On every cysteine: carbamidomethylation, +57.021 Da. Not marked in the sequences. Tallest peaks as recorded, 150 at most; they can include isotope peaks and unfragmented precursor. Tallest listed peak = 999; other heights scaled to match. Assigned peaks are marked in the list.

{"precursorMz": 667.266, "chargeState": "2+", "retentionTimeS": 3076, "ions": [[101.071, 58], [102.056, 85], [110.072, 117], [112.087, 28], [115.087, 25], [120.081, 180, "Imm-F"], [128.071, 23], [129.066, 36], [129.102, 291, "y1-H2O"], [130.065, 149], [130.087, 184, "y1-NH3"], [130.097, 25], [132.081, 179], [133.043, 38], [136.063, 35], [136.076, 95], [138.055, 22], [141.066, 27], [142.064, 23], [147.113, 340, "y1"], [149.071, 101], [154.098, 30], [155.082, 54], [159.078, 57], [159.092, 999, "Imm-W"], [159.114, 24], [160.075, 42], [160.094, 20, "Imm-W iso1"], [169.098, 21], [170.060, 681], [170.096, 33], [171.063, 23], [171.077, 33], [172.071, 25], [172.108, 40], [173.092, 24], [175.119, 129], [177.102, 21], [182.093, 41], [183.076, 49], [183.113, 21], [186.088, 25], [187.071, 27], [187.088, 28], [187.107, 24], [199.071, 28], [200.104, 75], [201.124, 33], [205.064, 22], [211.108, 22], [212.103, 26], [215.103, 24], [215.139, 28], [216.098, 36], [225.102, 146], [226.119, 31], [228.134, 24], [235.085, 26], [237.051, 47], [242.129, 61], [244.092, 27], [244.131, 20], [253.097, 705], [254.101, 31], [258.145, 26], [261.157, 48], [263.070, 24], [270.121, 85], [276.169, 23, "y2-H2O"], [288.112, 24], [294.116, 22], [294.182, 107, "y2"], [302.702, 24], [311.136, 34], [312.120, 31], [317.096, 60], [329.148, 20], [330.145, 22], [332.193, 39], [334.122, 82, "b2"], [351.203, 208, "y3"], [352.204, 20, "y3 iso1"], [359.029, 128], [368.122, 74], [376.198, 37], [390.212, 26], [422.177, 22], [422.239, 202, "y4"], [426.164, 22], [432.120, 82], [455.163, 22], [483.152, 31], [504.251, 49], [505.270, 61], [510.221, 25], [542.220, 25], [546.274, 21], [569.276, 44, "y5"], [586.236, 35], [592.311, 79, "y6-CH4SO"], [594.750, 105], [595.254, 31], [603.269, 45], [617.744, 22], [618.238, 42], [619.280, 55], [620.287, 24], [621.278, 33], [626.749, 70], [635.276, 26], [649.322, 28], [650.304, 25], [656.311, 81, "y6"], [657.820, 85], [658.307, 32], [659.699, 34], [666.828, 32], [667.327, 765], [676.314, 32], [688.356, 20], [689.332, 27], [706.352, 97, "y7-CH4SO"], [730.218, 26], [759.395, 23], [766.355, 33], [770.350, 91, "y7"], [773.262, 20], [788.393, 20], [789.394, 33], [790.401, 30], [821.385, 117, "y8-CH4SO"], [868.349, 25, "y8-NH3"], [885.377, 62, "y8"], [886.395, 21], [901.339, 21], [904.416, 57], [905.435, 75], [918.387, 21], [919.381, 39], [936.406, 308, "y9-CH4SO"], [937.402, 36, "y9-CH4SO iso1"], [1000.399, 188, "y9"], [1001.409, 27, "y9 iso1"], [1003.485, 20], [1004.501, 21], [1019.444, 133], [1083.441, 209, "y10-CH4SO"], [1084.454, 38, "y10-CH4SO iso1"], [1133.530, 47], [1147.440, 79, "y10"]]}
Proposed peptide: WM[Oxidation]DDNSM[Oxidation]AGFK [99%]
Intensity explained: 36% | Cleavages seen: 10 of 10 | Neutral mass: 1332.517 Da | Order not shown by the fragments: none

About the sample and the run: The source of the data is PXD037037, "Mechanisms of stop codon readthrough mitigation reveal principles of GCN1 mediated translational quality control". Species in the dataset: Caenorhabditis elegans and Homo sapiens. Protease used: trypsin. Peptides were fragmented with HCD and the spectra were recorded on Q Exactive HF.